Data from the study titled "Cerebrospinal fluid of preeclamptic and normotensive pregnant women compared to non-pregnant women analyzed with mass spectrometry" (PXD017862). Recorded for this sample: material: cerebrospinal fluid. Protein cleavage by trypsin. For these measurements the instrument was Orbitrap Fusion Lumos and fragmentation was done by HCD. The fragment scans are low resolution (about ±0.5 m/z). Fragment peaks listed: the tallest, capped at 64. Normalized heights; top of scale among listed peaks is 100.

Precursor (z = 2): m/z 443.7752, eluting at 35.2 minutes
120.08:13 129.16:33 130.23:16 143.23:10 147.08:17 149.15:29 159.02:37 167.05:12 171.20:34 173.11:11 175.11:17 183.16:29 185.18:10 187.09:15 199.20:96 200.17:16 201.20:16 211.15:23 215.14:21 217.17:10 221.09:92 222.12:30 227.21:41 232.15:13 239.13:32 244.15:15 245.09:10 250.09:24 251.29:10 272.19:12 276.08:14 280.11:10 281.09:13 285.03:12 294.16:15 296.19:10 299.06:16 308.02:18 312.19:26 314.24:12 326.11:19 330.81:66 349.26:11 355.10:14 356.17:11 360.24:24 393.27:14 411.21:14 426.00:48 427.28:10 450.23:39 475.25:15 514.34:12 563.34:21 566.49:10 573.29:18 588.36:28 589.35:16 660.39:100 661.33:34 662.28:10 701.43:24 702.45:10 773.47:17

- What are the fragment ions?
  147.08 y1 +K
250.09 y2 +C
349.26 y3 +V
450.23 y4 +T
563.34 y5 +L
660.39 y6 +P
330.81 y6++
773.47 y7 +L
227.21 b2 +IL
129.16 y1-H2O
232.15 y2-H2O
199.20 a2
296.19 a3
661.33 y6 M+1

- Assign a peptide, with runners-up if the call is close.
  #1 ILPLTVCK - confident, 99%